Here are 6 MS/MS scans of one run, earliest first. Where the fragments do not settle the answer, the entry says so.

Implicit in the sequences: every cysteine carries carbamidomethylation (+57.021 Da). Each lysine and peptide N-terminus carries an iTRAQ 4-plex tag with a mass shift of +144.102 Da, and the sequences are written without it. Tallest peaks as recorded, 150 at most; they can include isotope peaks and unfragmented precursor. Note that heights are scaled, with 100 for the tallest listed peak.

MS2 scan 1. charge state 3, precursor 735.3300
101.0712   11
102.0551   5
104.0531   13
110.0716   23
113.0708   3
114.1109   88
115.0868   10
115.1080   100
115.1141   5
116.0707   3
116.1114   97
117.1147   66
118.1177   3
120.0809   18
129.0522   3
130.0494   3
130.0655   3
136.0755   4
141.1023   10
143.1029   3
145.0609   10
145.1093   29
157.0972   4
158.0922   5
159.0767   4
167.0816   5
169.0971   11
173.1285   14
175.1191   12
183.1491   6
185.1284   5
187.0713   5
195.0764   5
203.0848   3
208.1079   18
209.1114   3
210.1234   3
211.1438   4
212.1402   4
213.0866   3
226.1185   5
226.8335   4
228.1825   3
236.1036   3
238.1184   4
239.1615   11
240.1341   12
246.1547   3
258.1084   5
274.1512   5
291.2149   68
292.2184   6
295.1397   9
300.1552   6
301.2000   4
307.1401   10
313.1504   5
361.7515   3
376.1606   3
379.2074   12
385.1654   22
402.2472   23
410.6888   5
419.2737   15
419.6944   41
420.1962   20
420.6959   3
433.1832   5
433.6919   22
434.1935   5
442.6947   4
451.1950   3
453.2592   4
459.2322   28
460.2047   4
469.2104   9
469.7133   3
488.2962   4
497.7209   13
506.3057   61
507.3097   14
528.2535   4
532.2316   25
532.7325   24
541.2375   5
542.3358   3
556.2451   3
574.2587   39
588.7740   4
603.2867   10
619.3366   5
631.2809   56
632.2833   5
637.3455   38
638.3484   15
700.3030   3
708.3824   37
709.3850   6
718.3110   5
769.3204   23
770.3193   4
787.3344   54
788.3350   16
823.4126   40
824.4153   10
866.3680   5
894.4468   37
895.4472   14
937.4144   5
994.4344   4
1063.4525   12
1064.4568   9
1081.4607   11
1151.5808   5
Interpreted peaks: 101.0712 (Imm-Q), 102.0551 (Imm-E), 104.0531 (Imm-M), 114.1109 (reporter ion), 115.1080 (reporter ion), 115.1141 (reporter ion), 116.1114 (reporter ion), 117.1147 (reporter ion), 118.1177 (reporter ion 13C), 141.1023 (int(PA-CO)), 145.0609 (int(GS)), 145.1093 (cleaved tag), 159.0767 (int(AD-CO)), 169.0971 (int(PA)), 185.1284 (int(LA)), 187.0713 (int(AD)), 203.0848 (int(AM)), 226.1185 (int(PAG)), 246.1547 (a1), 258.1084 (int(ADA)), 274.1512 (b1), 291.2149 (y1), 292.2184 (y1 13C), 300.1552 (int(LAD)), 313.1504 (int(SPAG)), 402.2472 (y2-NH3), 419.2737 (y2), 459.2322 (b3), 488.2962 (y3-H2O), 506.3057 (y3), 507.3097 (y3 13C), 556.2451 (b4-H2O), 574.2587 (b4), 603.2867 (a5), 619.3366 (y4-H2O), 631.2809 (b5), 632.2833 (b5 13C), 637.3455 (y4), 638.3484 (y4 13C), 700.3030 (b6-H3PO4), 708.3824 (y5), 709.3850 (y5 13C), 787.3344 (b7-H3PO4), 788.3350 (b7-H3PO4 13C), 823.4126 (y6), 824.4153 (y6 13C), 894.4468 (y7), 895.4472 (y7 13C), 1151.5808 (y10)
Likeliest peptide: EANN(deam)GS(ph)SPAGSLADAMSQK
Certainty: 90%
Also possible: none close
Mods: deamidation on N4 and phosphorylation on S6 | Precursor mass error: -1.2 ppm | Intensity explained: 67% | Precursor neutral mass: 2202.968 Da | Residues whose order the peaks leave open: A2-N3, S6-A9, G10-L12

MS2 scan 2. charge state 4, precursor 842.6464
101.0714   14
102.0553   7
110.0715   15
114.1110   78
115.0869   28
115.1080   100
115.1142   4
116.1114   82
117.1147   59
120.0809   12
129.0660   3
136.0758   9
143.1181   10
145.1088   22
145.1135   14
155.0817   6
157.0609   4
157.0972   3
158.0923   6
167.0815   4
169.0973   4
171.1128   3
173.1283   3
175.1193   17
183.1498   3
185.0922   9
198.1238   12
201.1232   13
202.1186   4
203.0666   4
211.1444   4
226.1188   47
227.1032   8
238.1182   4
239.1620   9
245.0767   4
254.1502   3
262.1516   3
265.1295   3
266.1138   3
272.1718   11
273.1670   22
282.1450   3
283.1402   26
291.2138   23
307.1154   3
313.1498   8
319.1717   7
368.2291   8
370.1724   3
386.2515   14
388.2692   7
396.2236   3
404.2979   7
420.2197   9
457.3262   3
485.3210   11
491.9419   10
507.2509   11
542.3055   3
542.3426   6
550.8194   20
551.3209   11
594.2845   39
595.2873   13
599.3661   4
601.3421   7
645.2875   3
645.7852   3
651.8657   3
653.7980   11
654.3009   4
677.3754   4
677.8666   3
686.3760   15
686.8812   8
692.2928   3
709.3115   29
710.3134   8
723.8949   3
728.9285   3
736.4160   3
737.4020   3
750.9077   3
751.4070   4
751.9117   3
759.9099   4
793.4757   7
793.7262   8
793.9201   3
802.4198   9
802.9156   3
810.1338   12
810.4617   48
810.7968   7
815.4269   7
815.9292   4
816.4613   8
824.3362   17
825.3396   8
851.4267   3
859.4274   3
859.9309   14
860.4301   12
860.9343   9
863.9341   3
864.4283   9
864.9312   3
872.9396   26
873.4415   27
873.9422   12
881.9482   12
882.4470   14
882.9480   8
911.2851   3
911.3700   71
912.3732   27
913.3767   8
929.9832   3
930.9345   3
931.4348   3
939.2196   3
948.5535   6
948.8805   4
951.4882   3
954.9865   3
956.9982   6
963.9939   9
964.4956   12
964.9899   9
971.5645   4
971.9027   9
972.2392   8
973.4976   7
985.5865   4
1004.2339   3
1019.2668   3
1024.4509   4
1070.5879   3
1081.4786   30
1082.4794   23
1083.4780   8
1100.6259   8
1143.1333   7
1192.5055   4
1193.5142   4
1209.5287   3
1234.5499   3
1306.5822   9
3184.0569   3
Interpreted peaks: 101.0714 (Imm-Q), 102.0553 (Imm-E), 114.1110 (reporter ion), 115.1080 (reporter ion), 115.1142 (reporter ion), 116.1114 (reporter ion), 117.1147 (reporter ion), 120.0809 (Imm-F), 143.1181 (int(GI-CO)), 145.1088 (cleaved tag), 157.0972 (int(SP-CO)), 158.0923 (y1-NH3), 167.0815 (int(SP-H2O)), 171.1128 (int(GI)), 173.1283 (int(IS-CO)), 175.1193 (y1), 185.0922 (int(SP)), 198.1238 (int(PQ-CO)), 201.1232 (int(IS)), 203.0666 (int(SD)), 226.1188 (int(PQ)), 245.0767 (int(ED)), 262.1516 (y2), 273.1670 (b1), 283.1402 (int(PQG)), 313.1498 (int(SPQ)), 319.1717 (y3), 370.1724 (int(SPQG)), 386.2515 (b2), 396.2236 (int(PQGI)), 420.2197 (y4), 457.3262 (a3), 485.3210 (b3), 507.2509 (y5), 542.3055 (b7-NH3++), 550.8194 (b7++), 551.3209 (b7++ 13C), 594.2845 (y6), 595.2873 (y6 13C), 599.3661 (b4), 601.3421 (b8++), 645.2875 (y13-NH3++), 645.7852 (y13-NH3++ 13C), 651.8657 (b9++), 653.7980 (y13++), 654.3009 (y13++ 13C), 686.3760 (b10-H3PO4++), 686.8812 (b10-H3PO4++ 13C), 692.2928 (y7-NH3), 709.3115 (y7), 710.3134 (y7 13C), 759.9099 (b11-H3PO4++), 824.3362 (y8), 825.3396 (y8 13C), 881.9482 (b13-H3PO4++), 882.4470 (b13-H3PO4++ 13C), 882.9480 (b13-H3PO4++ 13C2), 911.3700 (y9), 912.3732 (y9 13C), 913.3767 (y9 13C2), 930.9345 (b13++), 931.4348 (b13++ 13C), 1024.4509 (y10), 1081.4786 (y11), 1082.4794 (y11 13C), 1083.4780 (y11 13C2), 1100.6259 (b7), 1192.5055 (y12-NH3), 1193.5142 (y12-NH3 13C), 1209.5287 (y12), 1306.5822 (y13)
Likeliest peptide: QLVNNKDTTS(ph)FEDISPQGISDDSSTGSR as its M+1 isotope
Certainty: 90%
Also possible: QLVNNKDTT(ph)SFEDISPQGISDDSSTGSR as its M+1 isotope (5%)
Same sequence; the site is what is uncertain.
Mods: phosphorylation on S10 | Intensity explained: 65% | Precursor neutral mass: 3366.556 Da (M+1 peak) | Residues whose order the peaks leave open: N5-D7, S10-D13, I14-S15

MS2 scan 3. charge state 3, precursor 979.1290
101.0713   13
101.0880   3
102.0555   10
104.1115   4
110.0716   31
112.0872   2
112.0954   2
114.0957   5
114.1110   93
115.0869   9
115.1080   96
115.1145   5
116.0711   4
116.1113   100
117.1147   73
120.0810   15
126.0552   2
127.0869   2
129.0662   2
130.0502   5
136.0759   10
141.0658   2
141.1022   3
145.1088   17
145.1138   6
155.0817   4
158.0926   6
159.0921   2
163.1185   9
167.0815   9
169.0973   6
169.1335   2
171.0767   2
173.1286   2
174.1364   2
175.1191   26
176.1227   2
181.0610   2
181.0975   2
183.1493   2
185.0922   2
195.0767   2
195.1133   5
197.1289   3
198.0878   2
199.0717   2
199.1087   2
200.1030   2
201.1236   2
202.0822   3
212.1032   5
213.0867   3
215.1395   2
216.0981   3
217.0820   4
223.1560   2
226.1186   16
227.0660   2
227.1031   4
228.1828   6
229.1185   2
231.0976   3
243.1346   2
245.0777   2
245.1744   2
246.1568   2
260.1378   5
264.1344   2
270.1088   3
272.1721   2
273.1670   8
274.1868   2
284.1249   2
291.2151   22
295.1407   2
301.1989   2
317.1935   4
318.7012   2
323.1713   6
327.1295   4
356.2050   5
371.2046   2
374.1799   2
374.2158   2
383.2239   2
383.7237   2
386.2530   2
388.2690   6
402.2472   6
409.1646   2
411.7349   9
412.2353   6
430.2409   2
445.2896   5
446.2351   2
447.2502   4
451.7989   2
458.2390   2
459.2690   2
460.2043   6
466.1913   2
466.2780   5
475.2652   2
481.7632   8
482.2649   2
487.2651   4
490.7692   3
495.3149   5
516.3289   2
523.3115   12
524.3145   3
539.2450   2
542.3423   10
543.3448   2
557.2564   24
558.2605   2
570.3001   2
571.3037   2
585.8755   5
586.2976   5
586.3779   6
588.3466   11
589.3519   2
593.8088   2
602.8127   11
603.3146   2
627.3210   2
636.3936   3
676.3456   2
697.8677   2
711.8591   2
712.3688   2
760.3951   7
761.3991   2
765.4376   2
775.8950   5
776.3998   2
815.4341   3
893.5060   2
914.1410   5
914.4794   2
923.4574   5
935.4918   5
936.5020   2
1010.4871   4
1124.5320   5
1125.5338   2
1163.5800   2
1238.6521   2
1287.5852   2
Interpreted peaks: 101.0713 (Imm-Q), 110.0716 (Imm-H), 112.0872 (Imm-R-NH3), 114.1110 (reporter ion), 115.1080 (reporter ion), 115.1145 (reporter ion), 116.1113 (reporter ion), 117.1147 (reporter ion), 120.0810 (Imm-F), 136.0759 (Imm-Y), 145.1088 (cleaved tag), 158.0926 (y1-NH3), 175.1191 (y1), 176.1227 (y1 13C), 202.0822 (int(SGG)), 260.1378 (b1), 274.1868 (y2), 371.2046 (y4-NH3), 402.2472 (a3), 430.2409 (b3), 458.2390 (y5-NH3), 475.2652 (y5), 588.3466 (y6), 589.3519 (y6 13C), 602.8127 (b10-H3PO4++), 603.3146 (b10-H3PO4++ 13C), 676.3456 (b11-H3PO4++), 711.8591 (b12-H3PO4++), 760.3951 (y8), 761.3991 (y8 13C), 775.8950 (b13-H3PO4++), 776.3998 (b13-H3PO4++ 13C), 923.4574 (y9), 1010.4871 (y10), 1124.5320 (y11), 1125.5338 (y11 13C), 1287.5852 (y12)
Likeliest peptide: N(deam)GLHRPVS(ph)TDFAQYNSYGDISGGVR
Certainty: 80%
Also possible: none close
Precursor neutral mass: 2934.365 Da

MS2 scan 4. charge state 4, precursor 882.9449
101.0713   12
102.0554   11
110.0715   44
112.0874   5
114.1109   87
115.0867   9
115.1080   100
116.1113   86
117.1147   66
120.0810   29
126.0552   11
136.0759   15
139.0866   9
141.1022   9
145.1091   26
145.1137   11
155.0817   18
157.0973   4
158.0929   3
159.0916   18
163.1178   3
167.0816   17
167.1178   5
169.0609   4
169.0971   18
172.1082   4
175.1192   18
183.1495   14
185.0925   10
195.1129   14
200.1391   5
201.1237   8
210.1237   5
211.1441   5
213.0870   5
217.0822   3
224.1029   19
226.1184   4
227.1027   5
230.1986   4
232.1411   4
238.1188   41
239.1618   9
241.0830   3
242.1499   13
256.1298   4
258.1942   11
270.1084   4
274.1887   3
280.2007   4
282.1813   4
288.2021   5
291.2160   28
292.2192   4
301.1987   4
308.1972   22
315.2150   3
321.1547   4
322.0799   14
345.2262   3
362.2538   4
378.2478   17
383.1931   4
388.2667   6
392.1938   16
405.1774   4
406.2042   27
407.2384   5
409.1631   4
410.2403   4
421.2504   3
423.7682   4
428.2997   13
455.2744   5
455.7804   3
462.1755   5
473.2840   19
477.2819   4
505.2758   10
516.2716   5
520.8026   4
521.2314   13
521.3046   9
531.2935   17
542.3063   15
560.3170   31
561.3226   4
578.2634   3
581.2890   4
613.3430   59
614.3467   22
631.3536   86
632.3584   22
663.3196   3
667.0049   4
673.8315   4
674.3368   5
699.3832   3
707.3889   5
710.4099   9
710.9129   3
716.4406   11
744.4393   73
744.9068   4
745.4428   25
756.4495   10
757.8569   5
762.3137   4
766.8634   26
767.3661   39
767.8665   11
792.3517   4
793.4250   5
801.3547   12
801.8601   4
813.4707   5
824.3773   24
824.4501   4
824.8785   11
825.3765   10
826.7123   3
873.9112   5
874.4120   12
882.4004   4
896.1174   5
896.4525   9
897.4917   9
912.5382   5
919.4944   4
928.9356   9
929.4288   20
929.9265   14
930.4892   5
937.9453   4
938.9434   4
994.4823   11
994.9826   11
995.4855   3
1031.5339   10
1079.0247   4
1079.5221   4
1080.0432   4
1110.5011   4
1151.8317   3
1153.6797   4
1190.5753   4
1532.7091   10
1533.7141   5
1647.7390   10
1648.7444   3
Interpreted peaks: 101.0713 (Imm-Q), 102.0554 (Imm-E), 110.0715 (Imm-H), 112.0874 (Imm-R-NH3), 114.1109 (reporter ion), 115.1080 (reporter ion), 116.1113 (reporter ion), 117.1147 (reporter ion), 141.1022 (int(PA-CO)), 145.1091 (cleaved tag), 155.0817 (int(PG)), 158.0929 (y1-NH3), 159.0916 (Imm-W), 167.1178 (int(PP-CO)), 169.0971 (int(PA)), 175.1192 (y1), 183.1495 (int(LP-CO)), 195.1129 (int(PP)), 211.1441 (int(LP)), 230.1986 (a1), 232.1411 (y2), 242.1499 (int(IQ)), 258.1942 (b1), 282.1813 (int(ALP)), 308.1972 (int(LPP)), 322.0799 (int(PGS(ph))), 345.2262 (b2), 406.2042 (y4), 410.2403 (int(PAIQ)), 455.2744 (b3-H2O), 473.2840 (b3), 516.2716 (y8++), 521.2314 (y5), 542.3063 (b4-H2O), 560.3170 (b4), 561.3226 (b4 13C), 613.3430 (b5-H2O), 614.3467 (b5-H2O 13C), 631.3536 (b5), 632.3584 (b5 13C), 663.3196 (y16+++), 673.8315 (y10++), 674.3368 (y10++ 13C), 716.4406 (a6), 744.4393 (b6), 745.4428 (b6 13C), 757.8569 (y12-H2O++), 766.8634 (y12++), 767.3661 (y12++ 13C), 767.8665 (y12++ 13C2), 793.4250 (y6), 824.3773 (y13++), 824.8785 (y13++ 13C), 825.3765 (y13++ 13C2), 873.9112 (y14++), 874.4120 (y14++ 13C), 928.9356 (y15-H2O++), 929.4288 (y15-NH3++), 929.9265 (y15-NH3++ 13C), 930.4892 (y7), 937.9453 (y15++), 994.4823 (y16++), 994.9826 (y16++ 13C), 995.4855 (y16++ 13C2), 1031.5339 (y8), 1532.7091 (y12), 1533.7141 (y12 13C), 1647.7390 (y13), 1648.7444 (y13 13C)
Likeliest peptide: ISQSALPPLPGS(ph)PAIQVN(deam)GEWETHKDSSGR as its M+1 isotope
Certainty: 90%
Also possible: none close
Mods: phosphorylation on S12 and deamidation on N18 | Intensity explained: 70% | Precursor neutral mass: 3527.750 Da (M+1 peak) | Residues whose order the peaks leave open: P7-A14, G19-E20, W21-E22

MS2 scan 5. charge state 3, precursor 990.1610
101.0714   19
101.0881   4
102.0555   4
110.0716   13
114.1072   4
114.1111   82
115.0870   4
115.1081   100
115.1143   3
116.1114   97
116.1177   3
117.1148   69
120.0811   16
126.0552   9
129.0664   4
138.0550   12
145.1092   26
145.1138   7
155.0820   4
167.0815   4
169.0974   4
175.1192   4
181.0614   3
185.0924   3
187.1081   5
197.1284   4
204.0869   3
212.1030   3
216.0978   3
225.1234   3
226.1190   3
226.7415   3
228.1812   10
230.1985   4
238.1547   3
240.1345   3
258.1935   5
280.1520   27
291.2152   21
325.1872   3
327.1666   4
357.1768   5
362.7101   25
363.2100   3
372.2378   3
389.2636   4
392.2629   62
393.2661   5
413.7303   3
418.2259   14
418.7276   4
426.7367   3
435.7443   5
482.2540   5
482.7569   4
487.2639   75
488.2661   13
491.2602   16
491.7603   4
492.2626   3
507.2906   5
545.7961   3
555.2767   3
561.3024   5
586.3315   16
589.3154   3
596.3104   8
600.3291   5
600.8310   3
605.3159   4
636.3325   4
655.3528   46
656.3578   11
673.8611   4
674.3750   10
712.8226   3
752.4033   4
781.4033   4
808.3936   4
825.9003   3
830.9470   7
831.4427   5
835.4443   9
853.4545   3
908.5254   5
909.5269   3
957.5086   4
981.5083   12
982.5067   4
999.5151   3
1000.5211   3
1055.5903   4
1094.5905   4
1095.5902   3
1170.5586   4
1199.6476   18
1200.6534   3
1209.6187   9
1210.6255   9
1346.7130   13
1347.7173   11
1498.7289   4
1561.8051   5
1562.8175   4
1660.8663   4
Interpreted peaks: 101.0714 (Imm-Q), 102.0555 (Imm-E), 114.1072 (reporter ion), 114.1111 (reporter ion), 115.1081 (reporter ion), 115.1143 (reporter ion), 116.1114 (reporter ion), 116.1177 (reporter ion), 117.1148 (reporter ion), 120.0811 (Imm-F), 145.1092 (cleaved tag), 169.0974 (int(VS-H2O)), 187.1081 (int(VS)), 216.0978 (int(SQ)), 230.1985 (a1), 258.1935 (b1), 291.2152 (y1), 327.1666 (int(PTQ)), 357.1768 (int(QID)), 372.2378 (b3), 392.2629 (y2), 393.2661 (y2 13C), 487.2639 (b4), 488.2661 (b4 13C), 507.2906 (y3), 555.2767 (int(PTQID)), 586.3315 (b5), 600.3291 (y8++), 600.8310 (y8++ 13C), 636.3325 (y4), 655.3528 (b6-H3PO4), 656.3578 (b6-H3PO4 13C), 673.8611 (y9++), 752.4033 (b7-H3PO4), 781.4033 (y11++), 830.9470 (y12++), 831.4427 (y12++ 13C), 853.4545 (b8-H3PO4), 908.5254 (y5), 909.5269 (y5 13C), 981.5083 (b9-H3PO4), 982.5067 (b9-H3PO4 13C), 1055.5903 (y6), 1094.5905 (b10-H3PO4), 1095.5902 (b10-H3PO4 13C), 1199.6476 (y8), 1200.6534 (y8 13C), 1209.6187 (b11-H3PO4), 1210.6255 (b11-H3PO4 13C), 1346.7130 (y9), 1347.7173 (y9 13C), 1561.8051 (y11), 1562.8175 (y11 13C), 1660.8663 (y12)
Likeliest peptide: LGGDVS(ph)PTQIDVSQFGSFKEDTK as its M+1 isotope
Certainty: 95%
Also possible: LGGDVSPT(ph)QIDVSQFGSFKEDTK as its M+1 isotope (5%)
Same sequence; the site is what is uncertain.
Mods: phosphorylation on S6 | Intensity explained: 74% | Precursor neutral mass: 2967.461 Da (M+1 peak) | Residues whose order the peaks leave open: S6-D11, S13-Q14, G16-S17

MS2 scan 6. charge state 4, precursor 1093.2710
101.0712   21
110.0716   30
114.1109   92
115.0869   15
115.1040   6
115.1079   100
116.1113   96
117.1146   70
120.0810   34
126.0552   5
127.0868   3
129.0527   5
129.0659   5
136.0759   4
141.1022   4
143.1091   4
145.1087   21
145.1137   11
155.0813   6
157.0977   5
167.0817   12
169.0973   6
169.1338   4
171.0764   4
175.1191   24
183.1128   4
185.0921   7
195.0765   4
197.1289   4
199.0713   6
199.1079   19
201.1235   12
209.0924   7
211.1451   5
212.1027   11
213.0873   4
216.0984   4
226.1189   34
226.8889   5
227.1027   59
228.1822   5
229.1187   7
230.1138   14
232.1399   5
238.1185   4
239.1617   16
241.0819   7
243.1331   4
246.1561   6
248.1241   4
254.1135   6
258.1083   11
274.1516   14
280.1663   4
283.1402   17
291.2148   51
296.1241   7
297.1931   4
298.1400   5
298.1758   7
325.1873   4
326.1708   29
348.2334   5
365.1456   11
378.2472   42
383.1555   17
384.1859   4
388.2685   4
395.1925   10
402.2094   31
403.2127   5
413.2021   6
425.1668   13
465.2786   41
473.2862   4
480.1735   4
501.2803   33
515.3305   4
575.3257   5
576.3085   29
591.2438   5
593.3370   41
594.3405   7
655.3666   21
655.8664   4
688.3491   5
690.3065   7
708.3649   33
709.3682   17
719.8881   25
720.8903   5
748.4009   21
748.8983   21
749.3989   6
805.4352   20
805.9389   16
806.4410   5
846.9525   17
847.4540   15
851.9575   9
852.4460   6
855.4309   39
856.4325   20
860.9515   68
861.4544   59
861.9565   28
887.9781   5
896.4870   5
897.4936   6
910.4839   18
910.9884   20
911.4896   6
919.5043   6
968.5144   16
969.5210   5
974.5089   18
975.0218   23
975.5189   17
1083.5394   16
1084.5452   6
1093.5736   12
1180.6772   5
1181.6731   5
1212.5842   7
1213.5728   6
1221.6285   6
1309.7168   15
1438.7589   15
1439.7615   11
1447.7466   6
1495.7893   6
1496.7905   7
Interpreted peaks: 101.0712 (Imm-Q), 114.1109 (reporter ion), 115.1040 (reporter ion), 115.1079 (reporter ion), 116.1113 (reporter ion), 117.1146 (reporter ion), 120.0810 (Imm-F), 127.0868 (int(GP-CO)), 141.1022 (int(PA-CO)), 145.1087 (cleaved tag), 155.0813 (int(GP)), 157.0977 (int(PS-CO)), 167.0817 (int(PS-H2O)), 169.0973 (int(PA)), 169.1338 (int(VP-CO)), 185.0921 (int(PS)), 197.1289 (int(VP)), 199.1079 (int(EP-CO)), 201.1235 (int(EV-CO)), 209.0924 (int(EP-H2O)), 212.1027 (int(TQ-H2O)), 216.0984 (int(QS)), 226.1189 (int(PQ)), 227.1027 (int(EP)), 229.1187 (int(EV)), 230.1138 (int(TQ)), 243.1331 (int(EL)), 246.1561 (a1), 258.1083 (int(QE)), 274.1516 (b1), 283.1402 (int(GPQ)), 291.2148 (y1), 325.1873 (int(QVP)), 326.1708 (int(PEV)), 378.2472 (y2), 402.2094 (b2), 403.2127 (b2 13C), 413.2021 (int(PEVS)), 465.2786 (y3), 473.2862 (a3), 501.2803 (b3), 575.3257 (y4-H2O), 576.3085 (y4-NH3), 593.3370 (y4), 594.3405 (y4 13C), 655.3666 (b10++), 655.8664 (b10++ 13C), 708.3649 (y5), 709.3682 (y5 13C), 719.8881 (b11++), 748.4009 (b12++), 748.8983 (b12++ 13C), 749.3989 (b12++ 13C2), 851.9575 (b14-H2O++), 852.4460 (b14-NH3++), 855.4309 (y6), 856.4325 (y6 13C), 860.9515 (b14++), 861.4544 (b14++ 13C), 861.9565 (b14++ 13C2), 910.4839 (b15++), 910.9884 (b15++ 13C), 911.4896 (b15++ 13C2), 968.5144 (y7), 969.5210 (y7 13C), 974.5089 (b16++), 1083.5394 (y8), 1084.5452 (y8 13C), 1180.6772 (b9), 1181.6731 (b9 13C), 1212.5842 (y9), 1309.7168 (b10), 1438.7589 (b11), 1439.7615 (b11 13C), 1495.7893 (b12), 1496.7905 (b12 13C)
Likeliest peptide: EQVPARELLEEGPQVQPSS(ph)EPEVSSTQEDLFDQSSK as its M+2 isotope
Certainty: 25%
Also possible: EQVPARELLEEGPQVQPSSEPEVS(ph)STQEDLFDQSSK as its M+2 isotope (20%); EQVPARELLEEGPQVQPS(ph)SEPEVSSTQEDLFDQSSK as its M+2 isotope (20%); EQVPARELLEEGPQVQPSSEPEVSS(ph)TQEDLFDQSSK as its M+2 isotope (20%)
Same sequence; the site is what is uncertain.
Precursor neutral mass: 4369.055 Da (M+2 peak)

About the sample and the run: Sample organism: Mus musculus. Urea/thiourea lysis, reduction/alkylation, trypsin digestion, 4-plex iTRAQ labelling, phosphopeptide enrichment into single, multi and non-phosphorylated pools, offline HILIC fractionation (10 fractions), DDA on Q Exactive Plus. The sample: material: primary astrocytes; extract: singly phosphorylated peptides; fraction: 2. enzyme=trypsin.